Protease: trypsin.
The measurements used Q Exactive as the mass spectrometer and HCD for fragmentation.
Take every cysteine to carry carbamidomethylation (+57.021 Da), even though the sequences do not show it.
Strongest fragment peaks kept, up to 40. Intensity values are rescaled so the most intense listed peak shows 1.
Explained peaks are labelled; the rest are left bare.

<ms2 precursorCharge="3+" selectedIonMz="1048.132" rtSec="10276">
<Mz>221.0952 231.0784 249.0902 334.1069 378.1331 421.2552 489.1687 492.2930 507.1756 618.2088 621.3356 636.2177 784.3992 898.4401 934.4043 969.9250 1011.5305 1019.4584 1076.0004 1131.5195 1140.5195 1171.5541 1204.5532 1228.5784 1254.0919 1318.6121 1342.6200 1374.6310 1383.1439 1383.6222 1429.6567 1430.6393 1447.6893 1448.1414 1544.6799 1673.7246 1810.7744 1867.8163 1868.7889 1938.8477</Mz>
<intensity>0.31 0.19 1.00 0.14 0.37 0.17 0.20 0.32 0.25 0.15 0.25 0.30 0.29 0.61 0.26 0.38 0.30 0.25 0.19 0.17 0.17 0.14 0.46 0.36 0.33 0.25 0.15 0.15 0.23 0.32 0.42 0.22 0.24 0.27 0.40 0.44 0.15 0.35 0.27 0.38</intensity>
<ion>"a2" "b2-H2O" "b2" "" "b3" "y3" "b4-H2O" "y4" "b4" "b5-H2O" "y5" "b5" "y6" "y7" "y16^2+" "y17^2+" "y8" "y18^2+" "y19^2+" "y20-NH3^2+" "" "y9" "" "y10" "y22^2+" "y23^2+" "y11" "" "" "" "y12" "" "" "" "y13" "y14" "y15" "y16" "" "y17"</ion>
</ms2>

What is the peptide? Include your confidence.
M[+15.9949]TEEEVEQLVAGHEDSNGCINYEAFVR
Match probability: 99%